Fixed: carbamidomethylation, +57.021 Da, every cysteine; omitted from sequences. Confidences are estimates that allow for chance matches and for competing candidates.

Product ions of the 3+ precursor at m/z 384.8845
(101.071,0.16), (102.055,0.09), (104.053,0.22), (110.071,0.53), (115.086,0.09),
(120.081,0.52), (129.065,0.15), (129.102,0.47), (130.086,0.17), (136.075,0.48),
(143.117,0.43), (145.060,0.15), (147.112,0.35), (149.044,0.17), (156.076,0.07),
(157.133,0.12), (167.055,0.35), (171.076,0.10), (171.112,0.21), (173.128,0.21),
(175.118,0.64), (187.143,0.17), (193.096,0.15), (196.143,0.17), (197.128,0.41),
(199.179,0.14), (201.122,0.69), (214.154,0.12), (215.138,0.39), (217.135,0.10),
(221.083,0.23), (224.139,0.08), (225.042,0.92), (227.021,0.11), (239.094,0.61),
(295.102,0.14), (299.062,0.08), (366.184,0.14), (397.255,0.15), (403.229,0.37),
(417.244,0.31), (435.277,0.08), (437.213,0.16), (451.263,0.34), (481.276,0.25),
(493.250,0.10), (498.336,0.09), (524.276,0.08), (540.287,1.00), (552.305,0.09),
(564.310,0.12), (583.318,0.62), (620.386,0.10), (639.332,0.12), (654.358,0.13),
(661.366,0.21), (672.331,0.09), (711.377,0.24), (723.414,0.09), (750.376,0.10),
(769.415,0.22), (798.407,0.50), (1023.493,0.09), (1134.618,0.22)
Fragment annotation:
147.112 y1 +K
397.255 y3 +HL
583.318 y5 +GE
654.358 y6 +A
711.377 y7 +G
798.407 y8 +S
129.102 y1-H2O
130.086 y1-NH3
224.139 b2-H2O
481.276 b5-H2O
101.071 a1
214.154 a2
437.213 GEHL internal
102.055 immonium E
110.071 immonium H
Peptide candidates: {"QLLSGAGEHLK": "99%"}
Modified residues: none | Monoisotopic mass: 1151.6299 Da | Intensity explained: 25% | Bond coverage: 6 of 10 | Species: Homo sapiens | Observed mass: 1151.632 Da | Cleavage: one end was not made by the enzyme

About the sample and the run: Taxonomy: Homo sapiens. Proteins were cut into peptides with trypsin. Mass spectrometer used: Q Exactive. Charge deconvolution was applied to those fragments whose charge was readable.